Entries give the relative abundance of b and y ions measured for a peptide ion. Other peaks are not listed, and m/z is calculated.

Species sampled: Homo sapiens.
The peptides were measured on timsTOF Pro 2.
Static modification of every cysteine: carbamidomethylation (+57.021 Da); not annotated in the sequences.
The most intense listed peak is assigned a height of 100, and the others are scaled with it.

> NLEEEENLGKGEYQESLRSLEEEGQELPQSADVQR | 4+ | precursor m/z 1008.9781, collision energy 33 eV
mz 303.178 abund 23 [y2], mz 402.246 abund 21 [y3], mz 450.730 abund 36 [y8²⁺], mz 507.272 abund 52 [y9²⁺],
mz 517.273 abund 26 [y4], mz 571.794 abund 22 [y10²⁺], mz 588.310 abund 22 [y5], mz 635.823 abund 58 [y11²⁺],
mz 664.334 abund 26 [y12²⁺], mz 675.342 abund 24 [y6], mz 900.453 abund 100 [y8], mz 925.408 abund 33 [b16²⁺],
mz 981.950 abund 23 [b17²⁺], mz 1013.537 abund 36 [y9], mz 1136.064 abund 5 [y20²⁺], mz 1142.580 abund 5 [y10],
mz 1213.570 abund 12 [b11], mz 1224.580 abund 19 [b21²⁺], mz 1446.162 abund 30 [b25²⁺], mz 1456.703 abund 5 [y13],
mz 1510.684 abund 13 [b26²⁺], mz 1567.226 abund 12 [b27²⁺]

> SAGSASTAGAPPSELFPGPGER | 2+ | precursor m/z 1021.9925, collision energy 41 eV
mz 458.236 abund 26 [y4], mz 562.247 abund 40 [b7], mz 612.310 abund 100 [y6], mz 633.284 abund 13 [b8],
mz 690.305 abund 15 [b9], mz 759.378 abund 14 [y7], mz 761.342 abund 53 [b10], mz 872.462 abund 20 [y8],
mz 1001.505 abund 28 [y9], mz 1171.523 abund 31 [b14], mz 1185.590 abund 30 [y11], mz 1282.643 abund 48 [y12],
mz 1284.607 abund 6 [b15], mz 1410.701 abund 28 [y14], mz 1431.675 abund 14 [b16]

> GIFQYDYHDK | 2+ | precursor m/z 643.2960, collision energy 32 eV
mz 318.181 abund 12 [b3], mz 399.199 abund 40 [y3], mz 562.262 abund 84 [y4], mz 677.289 abund 91 [y5],
mz 840.352 abund 98 [y6], mz 968.411 abund 95 [y7], mz 1024.452 abund 53 [b8], mz 1115.479 abund 12 [y8],
mz 1139.479 abund 100 [b9]

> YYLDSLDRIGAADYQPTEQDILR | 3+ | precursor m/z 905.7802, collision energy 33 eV
mz 288.203 abund 11 [y2], mz 327.134 abund 19 [b2], mz 440.218 abund 8 [b3], mz 486.261 abund 41 [y8²⁺],
mz 516.314 abund 11 [y4], mz 550.291 abund 16 [y9²⁺], mz 555.245 abund 8 [b4], mz 631.822 abund 29 [y10²⁺],
mz 634.320 abund 25 [b11²⁺], mz 642.277 abund 21 [b5], mz 644.373 abund 15 [y5], mz 669.838 abund 25 [b12²⁺],
mz 689.336 abund 15 [y11²⁺], mz 727.352 abund 22 [b13²⁺], mz 755.361 abund 16 [b6], mz 760.373 abund 15 [y13²⁺],
mz 773.415 abund 13 [y6], mz 788.884 abund 16 [y14²⁺], mz 808.883 abund 19 [b14²⁺], mz 845.426 abund 14 [y15²⁺],
mz 872.912 abund 46 [b15²⁺], mz 874.463 abund 7 [y7], mz 921.439 abund 21 [b16²⁺], mz 971.516 abund 100 [y8],
mz 971.963 abund 16 [b17²⁺], mz 1026.489 abund 14 [b8], mz 1037.532 abund 28 [y18²⁺], mz 1081.048 abund 10 [y19²⁺],
mz 1099.574 abund 17 [y9], mz 1138.561 abund 13 [y20²⁺], mz 1139.573 abund 14 [b9], mz 1158.027 abund 20 [b20²⁺],
mz 1195.103 abund 25 [y21²⁺], mz 1196.595 abund 26 [b10], mz 1214.569 abund 18 [b21²⁺], mz 1262.638 abund 12 [y10],
mz 1267.632 abund 14 [b11], mz 1271.111 abund 6 [b22²⁺], mz 1338.669 abund 6 [b12], mz 1377.664 abund 17 [y11],
mz 1453.696 abund 12 [b13]

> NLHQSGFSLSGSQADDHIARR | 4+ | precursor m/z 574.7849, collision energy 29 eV
mz 228.134 abund 7 [b2], mz 326.704 abund 16 [y5²⁺], mz 365.193 abund 9 [b3], mz 384.217 abund 15 [y6²⁺],
mz 436.206 abund 17 [b8²⁺], mz 441.731 abund 10 [y7²⁺], mz 477.249 abund 8 [y8²⁺], mz 492.749 abund 29 [b9²⁺],
mz 493.252 abund 5 [b4], mz 515.341 abund 16 [y4], mz 536.265 abund 11 [b10²⁺], mz 580.284 abund 7 [b5],
mz 584.794 abund 26 [y10²⁺], mz 613.305 abund 100 [y11²⁺], mz 637.305 abund 18 [b6], mz 652.400 abund 4 [y5],
mz 656.821 abund 81 [y12²⁺], mz 707.839 abund 15 [b14²⁺], mz 713.363 abund 53 [y13²⁺], mz 756.879 abund 31 [y14²⁺],
mz 767.427 abund 9 [y6], mz 784.374 abund 4 [b7], mz 830.414 abund 8 [y15²⁺], mz 871.406 abund 19 [b8],
mz 902.440 abund 9 [y17²⁺], mz 953.491 abund 11 [y8], mz 966.470 abund 5 [y18²⁺], mz 984.490 abund 9 [b9],
mz 1128.543 abund 2 [b11]

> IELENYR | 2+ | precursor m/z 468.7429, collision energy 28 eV
mz 243.134 abund 34 [b2], mz 338.182 abund 32 [y2], mz 356.218 abund 6 [b3], mz 452.225 abund 55 [y3],
mz 581.268 abund 35 [y4], mz 694.352 abund 100 [y5], mz 762.367 abund 24 [b6], mz 823.394 abund 95 [y6]

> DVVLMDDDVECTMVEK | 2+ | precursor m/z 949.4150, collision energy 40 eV
mz 215.103 abund 53 [b2], mz 314.171 abund 100 [b3], mz 427.255 abund 55 [b4], mz 506.264 abund 49 [y4],
mz 1002.445 abund 27 [b9], mz 1110.481 abund 52 [y9], mz 1225.508 abund 55 [y10]

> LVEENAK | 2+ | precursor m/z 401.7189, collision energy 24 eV
mz 332.193 abund 41 [y3], mz 461.235 abund 22 [y4], mz 471.245 abund 32 [b4], mz 585.288 abund 40 [b5],
mz 590.278 abund 100 [y5], mz 689.346 abund 48 [y6]

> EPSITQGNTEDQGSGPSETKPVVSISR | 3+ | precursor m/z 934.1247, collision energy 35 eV
mz 262.151 abund 81 [y2], mz 427.219 abund 48 [b4], mz 528.266 abund 90 [b5], mz 678.878 abund 94 [y13²⁺],
mz 757.457 abund 77 [y7], mz 872.447 abund 65 [y17²⁺], mz 928.437 abund 62 [b9], mz 987.492 abund 81 [y19²⁺],
mz 1022.459 abund 14 [b20²⁺], mz 1073.025 abund 78 [y21²⁺], mz 1137.054 abund 100 [y22²⁺], mz 1187.578 abund 41 [y23²⁺]